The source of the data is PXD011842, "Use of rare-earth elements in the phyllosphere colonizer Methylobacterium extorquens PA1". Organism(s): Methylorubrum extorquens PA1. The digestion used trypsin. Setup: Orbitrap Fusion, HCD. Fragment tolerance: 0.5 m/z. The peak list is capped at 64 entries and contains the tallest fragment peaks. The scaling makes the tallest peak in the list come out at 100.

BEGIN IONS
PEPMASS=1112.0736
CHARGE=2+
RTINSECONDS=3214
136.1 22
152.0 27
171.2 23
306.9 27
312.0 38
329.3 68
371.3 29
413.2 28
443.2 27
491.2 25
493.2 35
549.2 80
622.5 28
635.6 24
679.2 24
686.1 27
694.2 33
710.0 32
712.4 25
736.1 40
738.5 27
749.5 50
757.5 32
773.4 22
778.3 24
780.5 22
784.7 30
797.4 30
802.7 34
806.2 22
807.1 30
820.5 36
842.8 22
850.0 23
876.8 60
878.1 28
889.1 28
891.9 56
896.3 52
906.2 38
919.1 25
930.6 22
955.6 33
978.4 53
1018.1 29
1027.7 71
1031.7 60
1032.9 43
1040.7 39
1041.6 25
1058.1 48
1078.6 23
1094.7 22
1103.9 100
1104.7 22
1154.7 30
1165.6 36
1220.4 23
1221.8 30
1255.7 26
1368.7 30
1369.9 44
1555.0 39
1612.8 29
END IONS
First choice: AVLEAQGSVLTNKYAEGYPGR
Confidence in the match: 0.99
PTMs: none
Chemical formula: C98H155N27O32
Precursor error: -0.2 ppm
Cleavages seen: 10 of 20
Organism: Methylorubrum extorquens
Observed mass: 2222.133 Da
Fragment matches: 329.3 (y3+), 549.2 (y5+), 749.5 (y7+), 1040.7 (y9+), 1154.7 (y10+), 1255.7 (y11+), 1368.7 (y12+), 1555.0 (y14+), 778.3 (y14++), 906.2 (y17++), 171.2 (b2+), 413.2 (b4+), 1018.1 (y19-H2O++), 738.5 (b8-H2O+), 136.1 (imm. Y), 1041.6 (y9+ M+1)